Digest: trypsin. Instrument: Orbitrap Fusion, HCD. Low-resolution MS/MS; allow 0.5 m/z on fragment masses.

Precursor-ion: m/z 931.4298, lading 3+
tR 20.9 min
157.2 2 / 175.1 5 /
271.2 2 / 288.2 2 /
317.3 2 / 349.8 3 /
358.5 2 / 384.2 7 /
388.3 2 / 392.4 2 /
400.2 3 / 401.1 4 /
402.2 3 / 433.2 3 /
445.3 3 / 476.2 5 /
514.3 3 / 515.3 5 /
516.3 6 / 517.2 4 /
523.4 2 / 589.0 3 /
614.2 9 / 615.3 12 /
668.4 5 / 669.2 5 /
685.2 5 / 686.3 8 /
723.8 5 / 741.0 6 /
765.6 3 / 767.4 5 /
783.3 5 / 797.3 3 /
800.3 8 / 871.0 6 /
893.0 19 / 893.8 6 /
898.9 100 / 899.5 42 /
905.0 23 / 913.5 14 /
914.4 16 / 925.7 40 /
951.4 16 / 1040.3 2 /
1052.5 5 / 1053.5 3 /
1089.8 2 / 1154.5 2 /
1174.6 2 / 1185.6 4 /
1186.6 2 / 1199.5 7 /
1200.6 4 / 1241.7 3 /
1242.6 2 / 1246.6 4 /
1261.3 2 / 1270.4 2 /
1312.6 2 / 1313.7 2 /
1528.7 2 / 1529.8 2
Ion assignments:
175.1	y(1) +R
388.3	y(3) +NV
783.3	y(6) +HEE
392.4	y(6)^2
951.4	y(8) +PA
476.2	y(8)^2
1052.5	y(9) +T
1199.5	y(10) +F
1312.6	y(11) +I
1528.7	y(13) +SE
271.2	b(2) +RN
445.3	b(4) +SS
349.8	b(6)^2 +PR
741.0	b(13)^2
797.3	b(14)^2 +I
871.0	b(15)^2 +F
800.3	y(14)-17^2
767.4	b(7)-98
384.2	b(7)-98^2
1246.6	b(11)-18
1089.8	b(20)-98^2
514.3	a(5)
898.9	precursor-98^3
925.7	precursor-18^3
1053.5	y(9) 13C
1200.6	y(10) 13C
1529.8	y(13) 13C
Proposed peptide: RNSSPRS[+79.9663]PTNSSEIFTPAHEENVR
Confidence: 0.95
Lower-ranked matches: none in contention
PTMs: phosphorylation on S7; Monoisotopic mass: 2791.2675 Da; Source protein: Mapk-regulated corepressor-interacting protein 1 (Mcrip1, Q3UGS4); Taxon: Mus musculus; Neutral mass: 2791.268 Da; Order not shown by the fragments: R1-N2, P5-R6, S7-S11, S12-E13, P17-A18, H19-E21, N22-V23